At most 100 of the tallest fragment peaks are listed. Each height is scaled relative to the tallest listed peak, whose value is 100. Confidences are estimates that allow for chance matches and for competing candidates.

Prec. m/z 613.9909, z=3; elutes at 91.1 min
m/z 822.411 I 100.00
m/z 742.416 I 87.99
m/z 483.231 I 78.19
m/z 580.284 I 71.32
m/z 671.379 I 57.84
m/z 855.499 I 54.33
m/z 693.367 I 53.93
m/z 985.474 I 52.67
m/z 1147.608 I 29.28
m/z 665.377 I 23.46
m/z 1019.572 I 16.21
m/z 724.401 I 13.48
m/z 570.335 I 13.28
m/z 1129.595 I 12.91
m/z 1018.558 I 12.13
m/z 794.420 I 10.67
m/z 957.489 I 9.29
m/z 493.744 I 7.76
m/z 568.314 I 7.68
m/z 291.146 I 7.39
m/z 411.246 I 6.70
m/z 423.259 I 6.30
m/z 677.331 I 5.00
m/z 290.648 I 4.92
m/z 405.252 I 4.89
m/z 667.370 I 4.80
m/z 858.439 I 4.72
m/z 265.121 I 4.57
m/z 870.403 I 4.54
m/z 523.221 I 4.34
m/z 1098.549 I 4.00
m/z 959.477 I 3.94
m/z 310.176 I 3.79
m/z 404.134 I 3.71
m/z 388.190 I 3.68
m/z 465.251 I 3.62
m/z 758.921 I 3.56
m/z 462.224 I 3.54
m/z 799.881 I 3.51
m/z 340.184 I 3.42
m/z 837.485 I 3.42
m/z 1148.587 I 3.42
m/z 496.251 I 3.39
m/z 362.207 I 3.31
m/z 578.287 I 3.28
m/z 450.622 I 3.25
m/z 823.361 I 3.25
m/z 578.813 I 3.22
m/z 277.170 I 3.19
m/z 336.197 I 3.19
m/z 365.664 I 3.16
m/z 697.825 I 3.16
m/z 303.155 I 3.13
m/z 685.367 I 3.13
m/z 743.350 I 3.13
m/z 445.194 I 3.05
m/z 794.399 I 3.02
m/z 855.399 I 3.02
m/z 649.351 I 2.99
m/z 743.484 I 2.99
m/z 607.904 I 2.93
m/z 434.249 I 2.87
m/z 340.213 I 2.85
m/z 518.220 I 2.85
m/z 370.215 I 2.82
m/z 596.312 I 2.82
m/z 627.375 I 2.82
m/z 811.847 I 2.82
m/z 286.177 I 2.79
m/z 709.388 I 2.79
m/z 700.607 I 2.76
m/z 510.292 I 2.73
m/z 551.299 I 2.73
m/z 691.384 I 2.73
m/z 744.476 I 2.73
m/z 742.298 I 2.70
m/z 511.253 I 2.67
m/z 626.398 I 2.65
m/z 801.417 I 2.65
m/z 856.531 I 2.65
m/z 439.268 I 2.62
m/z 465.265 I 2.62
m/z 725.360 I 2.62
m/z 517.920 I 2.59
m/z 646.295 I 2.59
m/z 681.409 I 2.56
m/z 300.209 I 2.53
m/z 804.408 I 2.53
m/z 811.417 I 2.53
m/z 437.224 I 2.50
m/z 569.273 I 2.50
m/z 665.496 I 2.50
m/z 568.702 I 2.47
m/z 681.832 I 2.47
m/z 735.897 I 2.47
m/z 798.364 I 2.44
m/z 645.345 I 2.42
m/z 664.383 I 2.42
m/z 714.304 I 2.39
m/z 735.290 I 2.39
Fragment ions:
- int LAT, 286.177
- b5(2+), 290.648
- y2, 310.176
- y5(2+), 336.197
- a3, 340.213
- int TFL, 362.207
- y3-18, 405.252
- y3, 423.259
- b4, 483.231
- y4, 570.335
- b5, 580.284
- a6, 665.377
- y5, 671.379
- b6, 693.367
- y6-18, 724.401
- y6, 742.416
- a7, 794.420
- b7-18, 804.408
- b7, 822.411
- y7-18, 837.485
- y7, 855.499
- b8, 985.474
- y8, 1018.558
- b9, 1098.549
- y9-18, 1129.595
- y9, 1147.608
Call: RPNDPIEYLATFLYK (0.99)
Modifications: none | Elemental formula: C87H130N20O24 | Share of listed intensity explained: 73% | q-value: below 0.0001 | Measured neutral mass: 1838.951 Da | Order taken from the database: R1-D4, Y14-K15

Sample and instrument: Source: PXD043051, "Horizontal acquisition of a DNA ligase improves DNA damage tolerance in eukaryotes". Sampled organism(s): Adineta vaga. The enzyme used for digestion was trypsin. Measurements were performed with timsTOF Pro as the instrument.